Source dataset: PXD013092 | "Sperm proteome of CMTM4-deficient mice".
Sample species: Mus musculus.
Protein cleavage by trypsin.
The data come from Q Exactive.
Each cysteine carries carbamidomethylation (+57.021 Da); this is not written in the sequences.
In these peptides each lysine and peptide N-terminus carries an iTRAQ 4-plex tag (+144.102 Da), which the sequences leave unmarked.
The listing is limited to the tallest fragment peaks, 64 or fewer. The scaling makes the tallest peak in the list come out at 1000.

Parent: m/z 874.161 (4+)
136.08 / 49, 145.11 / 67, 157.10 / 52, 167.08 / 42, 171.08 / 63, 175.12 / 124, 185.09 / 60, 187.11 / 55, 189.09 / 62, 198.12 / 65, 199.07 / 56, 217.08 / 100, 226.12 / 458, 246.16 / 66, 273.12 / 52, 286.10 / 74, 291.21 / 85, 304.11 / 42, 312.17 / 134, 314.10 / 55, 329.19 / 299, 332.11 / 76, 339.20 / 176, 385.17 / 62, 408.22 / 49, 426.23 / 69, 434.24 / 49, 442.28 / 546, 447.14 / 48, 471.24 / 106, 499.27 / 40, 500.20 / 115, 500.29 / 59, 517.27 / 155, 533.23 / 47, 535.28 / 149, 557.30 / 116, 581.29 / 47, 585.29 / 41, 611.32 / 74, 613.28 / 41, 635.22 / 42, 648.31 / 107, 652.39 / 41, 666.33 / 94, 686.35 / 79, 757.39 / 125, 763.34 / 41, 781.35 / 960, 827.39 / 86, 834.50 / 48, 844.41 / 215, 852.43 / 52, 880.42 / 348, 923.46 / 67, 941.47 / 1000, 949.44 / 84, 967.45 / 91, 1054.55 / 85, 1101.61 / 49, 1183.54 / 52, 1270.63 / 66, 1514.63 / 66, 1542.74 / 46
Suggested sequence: TTSTMDVSTDSEDVPQLSGQSEIPSAEDLPGR
ID confidence: 99%
Modified residues: only the fixed ones | Molecular formula: C140[13C]3H233N38[15N]O60S | Calculated mass: 3492.6172 Da | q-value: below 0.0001 | Observed mass: 3492.615 Da | Residues whose order the peaks leave open: T2-S3, T9-D13, V14-L17, S18-Q20, S21-E22, P30-G31
Identified fragments: 175.12 is y1, 329.19 is y3, 442.28 is y4, 557.30 is y5, 686.35 is y6, 757.39 is y7, 844.41 is y8, 941.47 is y9, 471.24 is y9^2+, 1054.55 is y10, 1270.63 is y12, 1542.74 is y15, 246.16 is b1, 434.24 is b3, 535.28 is b4, 666.33 is b5, 781.35 is b6, 880.42 is b7, 967.45 is b8, 1514.63 is b13, 312.17 is y3-NH3, 827.39 is y8-NH3, 923.46 is y9-H2O, 517.27 is b4-H2O, 648.31 is b5-H2O, 763.34 is b6-H2O, 949.44 is b8-H2O, 852.43 is a7, 157.10 is int(PS-CO), 167.08 is int(PS-H2O), 171.08 is int(TS-H2O), 185.09 is int(PS), 187.11 is int(VS), 189.09 is int(TS), 198.12 is int(PQ-CO), 199.07 is int(TD-H2O), 217.08 is int(TD), 226.12 is int(PQ), 273.12 is int(SGQ), 286.10 is int(STD-H2O), 304.11 is int(STD), 314.10 is int(DSE-H2O), 332.11 is int(DSE), 339.20 is int(PQL), 385.17 is int(PSAE), 426.23 is int(PQLS), 447.14 is int(DSED), 500.20 is int(PSAED), 611.32 is int(PQLSGQ), 613.28 is int(PSAEDL), 145.11 is whole tag